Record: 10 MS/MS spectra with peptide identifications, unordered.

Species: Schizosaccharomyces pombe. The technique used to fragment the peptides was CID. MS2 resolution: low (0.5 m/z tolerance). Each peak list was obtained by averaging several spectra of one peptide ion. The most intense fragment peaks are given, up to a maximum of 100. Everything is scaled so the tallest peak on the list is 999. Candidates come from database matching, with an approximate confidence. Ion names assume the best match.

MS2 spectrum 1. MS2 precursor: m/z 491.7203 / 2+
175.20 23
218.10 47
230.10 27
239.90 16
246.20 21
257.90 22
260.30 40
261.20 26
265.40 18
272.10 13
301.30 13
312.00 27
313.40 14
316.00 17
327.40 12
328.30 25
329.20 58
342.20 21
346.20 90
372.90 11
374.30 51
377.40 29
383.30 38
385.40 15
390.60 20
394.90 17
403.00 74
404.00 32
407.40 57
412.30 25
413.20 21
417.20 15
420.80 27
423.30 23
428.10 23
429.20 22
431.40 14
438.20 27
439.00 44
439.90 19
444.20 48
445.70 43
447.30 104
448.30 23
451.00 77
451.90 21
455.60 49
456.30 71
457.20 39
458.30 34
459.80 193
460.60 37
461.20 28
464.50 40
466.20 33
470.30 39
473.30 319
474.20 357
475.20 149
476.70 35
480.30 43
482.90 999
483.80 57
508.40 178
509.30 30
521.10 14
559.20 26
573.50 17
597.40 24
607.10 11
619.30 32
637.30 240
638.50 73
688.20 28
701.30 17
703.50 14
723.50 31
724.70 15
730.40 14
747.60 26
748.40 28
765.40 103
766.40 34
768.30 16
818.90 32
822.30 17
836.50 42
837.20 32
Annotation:
ion	m/z
b2	218.10
y2	260.30
b3-H2O	328.30
b3-NH3	329.20
b3	346.20
y3	407.40
a4	447.30
prec-H2O^2+	482.90
y4	508.40
y4 M+1	509.30
b5-NH3	559.20
y5	637.30
y6	765.40
y6 M+1	766.40
b7	836.50
Assignment: C[Carbamidomethyl]GQETM[Oxidation]LK (high)
Explained intensity: 41%
Taxon: Schizosaccharomyces pombe

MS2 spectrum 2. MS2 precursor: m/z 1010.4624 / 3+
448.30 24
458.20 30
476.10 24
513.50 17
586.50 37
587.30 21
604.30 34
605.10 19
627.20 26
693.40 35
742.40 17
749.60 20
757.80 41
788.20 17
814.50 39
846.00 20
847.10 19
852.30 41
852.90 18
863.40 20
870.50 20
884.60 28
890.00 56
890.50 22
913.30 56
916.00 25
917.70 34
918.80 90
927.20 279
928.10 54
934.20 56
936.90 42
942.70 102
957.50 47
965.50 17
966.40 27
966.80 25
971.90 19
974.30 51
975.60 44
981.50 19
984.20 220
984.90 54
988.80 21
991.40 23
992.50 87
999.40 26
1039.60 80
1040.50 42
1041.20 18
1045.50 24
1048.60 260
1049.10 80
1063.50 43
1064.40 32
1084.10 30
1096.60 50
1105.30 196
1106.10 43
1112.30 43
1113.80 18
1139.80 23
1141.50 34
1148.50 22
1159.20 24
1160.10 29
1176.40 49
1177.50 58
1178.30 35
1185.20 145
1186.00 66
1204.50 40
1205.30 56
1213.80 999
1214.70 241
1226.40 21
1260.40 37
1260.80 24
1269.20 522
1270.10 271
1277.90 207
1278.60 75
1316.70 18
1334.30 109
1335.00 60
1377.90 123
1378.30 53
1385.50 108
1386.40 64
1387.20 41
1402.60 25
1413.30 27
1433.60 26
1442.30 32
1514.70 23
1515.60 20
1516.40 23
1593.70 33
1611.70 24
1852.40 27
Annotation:
ion	m/z
b5-H2O	458.20
b5	476.10
b6	604.30
y5	627.20
y23^3+	918.80
y15^2+	927.20
y24^3+	942.70
y16^2+	984.20
y17-H2O^2+	1039.60
y17^2+	1048.60
b10	1063.50
b10 M+1	1064.40
y18^2+	1105.30
y9	1112.30
b11	1177.50
b11 M+1	1178.30
y19^2+	1185.20
y20^2+	1213.80
y21^2+	1277.90
y22^2+	1334.30
y23^2+	1377.90
y11 or b24^2+	1385.50
b13	1402.60
y24^2+	1413.30
b25^2+	1442.30
y12	1514.70
Assignment: GFASLQGC[Carbamidomethyl]IENPQLEC[Carbamidomethyl]LNQQDDHDLK (high)
Explained intensity: 49%
Taxon: Schizosaccharomyces pombe

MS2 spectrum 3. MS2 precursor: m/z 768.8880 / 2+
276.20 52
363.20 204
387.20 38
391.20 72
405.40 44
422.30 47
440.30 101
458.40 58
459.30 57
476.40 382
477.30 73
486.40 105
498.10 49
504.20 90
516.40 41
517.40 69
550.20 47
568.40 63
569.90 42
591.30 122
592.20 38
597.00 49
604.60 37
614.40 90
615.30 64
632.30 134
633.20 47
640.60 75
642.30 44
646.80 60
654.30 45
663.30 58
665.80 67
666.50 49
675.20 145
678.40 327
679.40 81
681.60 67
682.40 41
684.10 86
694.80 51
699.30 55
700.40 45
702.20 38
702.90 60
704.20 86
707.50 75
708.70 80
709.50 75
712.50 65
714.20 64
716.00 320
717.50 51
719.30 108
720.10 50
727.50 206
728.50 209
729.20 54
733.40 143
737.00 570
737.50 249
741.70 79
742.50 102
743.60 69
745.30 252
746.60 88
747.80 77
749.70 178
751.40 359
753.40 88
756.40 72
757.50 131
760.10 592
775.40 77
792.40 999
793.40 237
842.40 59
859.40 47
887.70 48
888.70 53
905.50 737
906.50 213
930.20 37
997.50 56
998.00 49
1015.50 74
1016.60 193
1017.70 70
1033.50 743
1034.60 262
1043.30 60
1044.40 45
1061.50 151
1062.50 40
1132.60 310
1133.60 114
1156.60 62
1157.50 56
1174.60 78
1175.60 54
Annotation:
ion	m/z
y2	276.20
y3	363.20
b4-H2O	387.20
y4	476.40
y4 M+1	477.30
b5	504.20
y5	591.30
y5 M+1	592.20
b6-H2O	614.40
b6	632.30
b6 M+1	633.20
y6	678.40
y6 M+1	679.40
y12^2+	684.10
b7	745.30
prec-H2O^2+	760.10
y7-NH3	775.40
y7	792.40
y7 M+1	793.40
b8-NH3	842.40
b8	859.40
y8	905.50
y8 M+1	906.50
y9-H2O	1015.50
y9-NH3	1016.60
y9-NH3 M+1	1017.70
y9	1033.50
y9 M+1	1034.60
b10	1061.50
b10 M+1	1062.50
y10	1132.60
y10 M+1	1133.60
b11-H2O	1156.60
b11	1174.60
b11 M+1	1175.60
Assignment: IGSM[Oxidation]VQINSDLSTR (high)
Explained intensity: 55%
Taxon: Schizosaccharomyces pombe

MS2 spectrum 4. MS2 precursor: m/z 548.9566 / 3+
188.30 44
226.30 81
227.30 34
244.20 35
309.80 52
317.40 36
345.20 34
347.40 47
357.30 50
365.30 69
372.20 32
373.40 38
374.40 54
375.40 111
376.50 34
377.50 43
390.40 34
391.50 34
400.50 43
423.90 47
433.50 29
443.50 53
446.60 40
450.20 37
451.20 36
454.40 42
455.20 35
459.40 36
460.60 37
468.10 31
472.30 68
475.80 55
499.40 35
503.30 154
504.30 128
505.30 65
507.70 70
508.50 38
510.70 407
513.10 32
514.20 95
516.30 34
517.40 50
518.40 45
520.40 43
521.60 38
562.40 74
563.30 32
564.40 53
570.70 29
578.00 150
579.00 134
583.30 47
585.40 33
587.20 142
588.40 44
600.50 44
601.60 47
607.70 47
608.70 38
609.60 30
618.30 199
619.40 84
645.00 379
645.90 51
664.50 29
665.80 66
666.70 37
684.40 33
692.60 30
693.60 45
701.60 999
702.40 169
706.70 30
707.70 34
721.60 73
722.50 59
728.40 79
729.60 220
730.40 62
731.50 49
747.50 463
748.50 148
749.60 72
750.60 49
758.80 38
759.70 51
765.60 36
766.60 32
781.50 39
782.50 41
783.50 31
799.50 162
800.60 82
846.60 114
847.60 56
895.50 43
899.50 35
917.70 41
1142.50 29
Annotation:
ion	m/z
b2-H2O	226.30
b2	244.20
b3	357.30
y3	390.40
b4	472.30
y4	503.30
y13^3+	510.70
b9^2+ or y9-H2O^2+	514.20
y10^2+	587.20
y5	618.30
y5 M+1	619.40
y11^2+	645.00
y12^2+	701.60
b6	728.40
y6-H2O	729.60
y6	747.50
y6 M+1	748.50
b7	799.50
b7 M+1	800.60
y7	846.60
y7 M+1	847.60
y8	917.70
b10	1142.50
Assignment: DKLDQQAVEDLRSK (high)
Explained intensity: 52%
Taxon: Schizosaccharomyces pombe

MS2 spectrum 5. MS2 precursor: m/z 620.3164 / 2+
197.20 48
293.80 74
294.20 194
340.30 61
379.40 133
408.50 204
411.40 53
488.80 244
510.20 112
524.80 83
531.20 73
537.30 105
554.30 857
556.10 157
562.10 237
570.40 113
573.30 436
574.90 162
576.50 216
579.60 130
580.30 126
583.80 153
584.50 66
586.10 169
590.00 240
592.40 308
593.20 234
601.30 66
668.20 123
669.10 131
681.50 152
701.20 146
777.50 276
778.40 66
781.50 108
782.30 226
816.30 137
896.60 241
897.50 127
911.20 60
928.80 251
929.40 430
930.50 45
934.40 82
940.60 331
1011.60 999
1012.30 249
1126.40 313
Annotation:
ion	m/z
y2	294.20
y4-NH3	537.30
y4	554.30
b5-NH3	556.10
b5	573.30
b6-H2O	668.20
y6	782.30
b7-NH3	816.30
y7	896.60
y7 M+1	897.50
b8-NH3	929.40
b8-NH3 M+1	930.50
y8	1011.60
y9	1126.40
Assignment: IDDNDLFIFK (high)
Explained intensity: 46%
Taxon: Schizosaccharomyces pombe

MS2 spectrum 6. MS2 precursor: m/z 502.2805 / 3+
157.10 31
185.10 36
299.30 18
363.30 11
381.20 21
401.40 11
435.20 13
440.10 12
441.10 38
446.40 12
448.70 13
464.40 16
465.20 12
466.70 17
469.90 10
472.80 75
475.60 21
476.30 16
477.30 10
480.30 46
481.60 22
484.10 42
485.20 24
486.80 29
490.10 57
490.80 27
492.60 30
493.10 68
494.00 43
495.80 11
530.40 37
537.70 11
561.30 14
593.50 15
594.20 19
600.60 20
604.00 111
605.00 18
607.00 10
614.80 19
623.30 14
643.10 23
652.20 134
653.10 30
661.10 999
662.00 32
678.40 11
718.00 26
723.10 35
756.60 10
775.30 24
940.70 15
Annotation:
ion	m/z
a2	157.10
b2	185.10
y3	381.20
y9^2+	530.40
y10^2+	604.00
y11-NH3^2+ or y11-H2O^2+	652.20
y11^2+	661.10
Assignment: ALNFDTHIVIPHK (high)
Explained intensity: 57%
Taxon: Schizosaccharomyces pombe

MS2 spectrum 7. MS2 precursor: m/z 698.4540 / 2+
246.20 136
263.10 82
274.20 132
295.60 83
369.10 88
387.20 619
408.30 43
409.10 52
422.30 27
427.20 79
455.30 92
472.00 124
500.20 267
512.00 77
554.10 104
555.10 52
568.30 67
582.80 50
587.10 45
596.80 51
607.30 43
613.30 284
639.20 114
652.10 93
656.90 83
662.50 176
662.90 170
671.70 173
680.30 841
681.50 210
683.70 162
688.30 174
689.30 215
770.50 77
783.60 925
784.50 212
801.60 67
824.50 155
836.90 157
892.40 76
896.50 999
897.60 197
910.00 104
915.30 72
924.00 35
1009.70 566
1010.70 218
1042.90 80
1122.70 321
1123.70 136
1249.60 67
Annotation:
ion	m/z
a2	246.20
b2	274.20
b3-H2O	369.10
b3	387.20
b4	500.20
b5	613.30
prec-H2O^2+	689.30
y7	783.60
y7 M+1	784.50
b8-H2O	892.40
y8	896.50
y8 M+1	897.60
y9	1009.70
y9 M+1	1010.70
y10	1122.70
y10 M+1	1123.70
b11	1249.60
Assignment: C[Carbamidomethyl]LLIIPLSILLK (fairly high)
Explained intensity: 58%
Taxon: Schizosaccharomyces pombe

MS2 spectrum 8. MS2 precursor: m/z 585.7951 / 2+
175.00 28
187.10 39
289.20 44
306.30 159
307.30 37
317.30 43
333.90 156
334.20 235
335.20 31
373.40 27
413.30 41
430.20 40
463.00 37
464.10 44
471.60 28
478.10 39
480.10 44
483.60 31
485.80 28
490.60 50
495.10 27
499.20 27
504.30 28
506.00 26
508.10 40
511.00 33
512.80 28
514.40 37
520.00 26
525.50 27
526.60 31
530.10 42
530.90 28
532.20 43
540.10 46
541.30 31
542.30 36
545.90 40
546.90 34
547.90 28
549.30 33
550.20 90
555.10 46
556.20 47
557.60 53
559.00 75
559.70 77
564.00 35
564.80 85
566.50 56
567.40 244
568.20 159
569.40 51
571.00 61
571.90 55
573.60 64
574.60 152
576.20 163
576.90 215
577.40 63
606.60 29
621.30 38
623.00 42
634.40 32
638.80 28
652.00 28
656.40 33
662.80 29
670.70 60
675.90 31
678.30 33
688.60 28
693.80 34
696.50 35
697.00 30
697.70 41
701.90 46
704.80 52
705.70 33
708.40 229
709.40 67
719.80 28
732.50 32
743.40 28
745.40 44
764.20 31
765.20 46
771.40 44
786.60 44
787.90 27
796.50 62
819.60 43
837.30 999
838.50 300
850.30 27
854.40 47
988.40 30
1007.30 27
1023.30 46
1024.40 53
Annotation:
ion	m/z
a2	306.30
y3	317.30
b2	334.20
y4	430.20
a4	550.20
y5-NH3	576.20
prec-H2O^2+	576.90
y6	708.40
y6 M+1	709.40
y7	837.30
b6	854.40
b8	1024.40
Assignment: FWEDYLGLK (high)
Explained intensity: 35%
Taxon: Schizosaccharomyces pombe

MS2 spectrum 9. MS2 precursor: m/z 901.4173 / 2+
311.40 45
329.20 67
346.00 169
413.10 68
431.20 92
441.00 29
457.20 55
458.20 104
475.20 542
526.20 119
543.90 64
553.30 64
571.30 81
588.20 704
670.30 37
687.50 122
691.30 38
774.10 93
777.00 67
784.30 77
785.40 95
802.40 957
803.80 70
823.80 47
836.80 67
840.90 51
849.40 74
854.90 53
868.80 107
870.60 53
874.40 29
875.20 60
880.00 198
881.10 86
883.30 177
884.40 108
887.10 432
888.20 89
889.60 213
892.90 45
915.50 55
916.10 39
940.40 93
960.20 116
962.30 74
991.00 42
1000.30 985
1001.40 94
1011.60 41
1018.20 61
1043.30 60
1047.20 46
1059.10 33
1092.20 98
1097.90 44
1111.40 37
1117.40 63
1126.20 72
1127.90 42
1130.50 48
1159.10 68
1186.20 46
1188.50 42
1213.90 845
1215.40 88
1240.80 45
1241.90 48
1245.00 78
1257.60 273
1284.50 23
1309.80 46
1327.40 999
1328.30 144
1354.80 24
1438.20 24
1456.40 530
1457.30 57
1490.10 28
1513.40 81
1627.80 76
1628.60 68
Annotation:
ion	m/z
y3	346.00
b4-H2O	413.10
b4	431.20
y4-H2O	457.20
y8^2+ or y4-NH3	458.20
y4	475.20
b5-H2O	526.20
b5	543.90
y5-NH3	571.30
y5	588.20
y6-NH3	670.30
y6	687.50
b7	774.10
y7-H2O	784.30
y7	802.40
b8	887.10
b8 M+1	888.20
y8	915.50
b9	1000.30
b9 M+1	1001.40
b12	1327.40
b12 M+1	1328.30
b13	1456.40
b13 M+1	1457.30
b14	1513.40
Assignment: C[Pyro-carbamidomethyl]DATIDDLIDVLEGNR (high)
Explained intensity: 59%
Taxon: Schizosaccharomyces pombe

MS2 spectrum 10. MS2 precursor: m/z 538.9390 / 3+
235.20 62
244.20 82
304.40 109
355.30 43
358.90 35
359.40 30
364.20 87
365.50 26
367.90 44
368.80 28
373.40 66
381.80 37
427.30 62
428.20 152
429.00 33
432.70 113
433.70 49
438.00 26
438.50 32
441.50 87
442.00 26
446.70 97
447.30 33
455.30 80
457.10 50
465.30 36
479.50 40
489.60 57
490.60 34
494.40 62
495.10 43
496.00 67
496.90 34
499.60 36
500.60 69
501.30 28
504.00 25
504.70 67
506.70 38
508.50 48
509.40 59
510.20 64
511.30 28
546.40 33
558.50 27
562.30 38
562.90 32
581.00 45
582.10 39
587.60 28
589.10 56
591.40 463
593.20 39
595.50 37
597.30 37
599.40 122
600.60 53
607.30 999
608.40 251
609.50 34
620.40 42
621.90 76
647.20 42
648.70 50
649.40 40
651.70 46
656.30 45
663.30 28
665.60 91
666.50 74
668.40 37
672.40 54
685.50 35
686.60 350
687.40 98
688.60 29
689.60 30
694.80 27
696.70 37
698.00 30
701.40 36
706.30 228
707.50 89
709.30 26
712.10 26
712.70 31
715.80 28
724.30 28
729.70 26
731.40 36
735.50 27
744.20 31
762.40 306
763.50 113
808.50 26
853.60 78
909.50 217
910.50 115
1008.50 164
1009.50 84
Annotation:
ion	m/z
y2	244.20
y5^2+	304.40
b4	428.20
b8-NH3^2+ or b8-H2O^2+	446.70
b8^2+	455.30
y4	510.20
y4 M+1	511.30
b6	599.40
b6 M+1	600.60
y5	607.30
y5 M+1	608.40
b12^2+	686.60
y6	706.30
b7	762.40
b7 M+1	763.50
y7	853.60
b8	909.50
b8 M+1	910.50
b9	1008.50
b9 M+1	1009.50
Assignment: ARAEGNYFVPHEPK (high)
Explained intensity: 48%
Taxon: Schizosaccharomyces pombe